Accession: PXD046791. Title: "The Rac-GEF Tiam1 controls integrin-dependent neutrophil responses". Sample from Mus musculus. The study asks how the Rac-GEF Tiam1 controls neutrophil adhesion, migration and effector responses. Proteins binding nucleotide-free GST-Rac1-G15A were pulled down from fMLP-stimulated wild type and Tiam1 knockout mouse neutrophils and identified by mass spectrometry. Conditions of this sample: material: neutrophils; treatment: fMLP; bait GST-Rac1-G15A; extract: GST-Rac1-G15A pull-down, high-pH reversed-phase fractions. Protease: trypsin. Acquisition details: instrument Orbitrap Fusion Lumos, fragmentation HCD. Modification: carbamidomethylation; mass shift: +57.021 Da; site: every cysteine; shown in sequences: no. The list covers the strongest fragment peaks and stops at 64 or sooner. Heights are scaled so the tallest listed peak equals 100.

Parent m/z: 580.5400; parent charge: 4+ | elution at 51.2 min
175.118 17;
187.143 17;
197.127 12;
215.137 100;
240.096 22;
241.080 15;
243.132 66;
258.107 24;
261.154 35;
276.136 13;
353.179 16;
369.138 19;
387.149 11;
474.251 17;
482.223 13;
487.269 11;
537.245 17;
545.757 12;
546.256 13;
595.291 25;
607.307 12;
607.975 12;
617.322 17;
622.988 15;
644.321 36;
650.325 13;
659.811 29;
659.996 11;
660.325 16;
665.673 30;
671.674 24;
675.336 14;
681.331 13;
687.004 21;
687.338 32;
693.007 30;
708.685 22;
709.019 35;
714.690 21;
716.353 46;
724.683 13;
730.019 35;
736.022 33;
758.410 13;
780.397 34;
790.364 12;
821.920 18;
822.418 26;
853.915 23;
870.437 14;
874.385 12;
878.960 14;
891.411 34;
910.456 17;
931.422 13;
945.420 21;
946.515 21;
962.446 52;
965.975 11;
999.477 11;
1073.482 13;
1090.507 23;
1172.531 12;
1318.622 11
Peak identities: 261.154 y2 +NK | 675.336 y5 +REE | 790.364 y6 +D | 891.411 y7 +T | 962.446 y8 +A | 1090.507 y9 +Q | 545.757 y9^2 | 595.291 y10^2 +V | 1318.622 y11 +E | 659.811 y11^2 | 716.353 y12^2 +L | 780.397 y13^2 +K | 853.915 y14^2 +M[Oxidation] | 910.456 y15^2 +L | 607.307 y15^3 | 693.007 y17^3 +EQ | 736.022 y18^3 +E | 243.132 b2 +LE | 687.004 b17^3 | 874.385 y7-17 | 945.420 y8-17 | 1073.482 y9-17 | 537.245 y9-17^2 | 821.920 y14-64^2 | 965.975 y16-17^2 | 482.223 b4-18 | 870.437 b7-18 | 215.137 a2 | 240.096 EQ-18 internal | 258.107 EQ internal | 276.136 M[Oxidation]K internal | 369.138 EEQ-18 internal | 387.149 EEQ internal | 546.256 y9^2 iso1 | 687.338 b17^3 iso1 | 822.418 y14-64^2 iso1
Leading candidate: LEEQLM[Oxidation]KLEVQATDREENK
Assignment confidence: very high
Molecular formula: C96H163N27O37S
Precursor error: -5.0 ppm
Matched intensity: 64%
Cleavages seen: 14 of 18
Precursor neutral mass: 2318.131 Da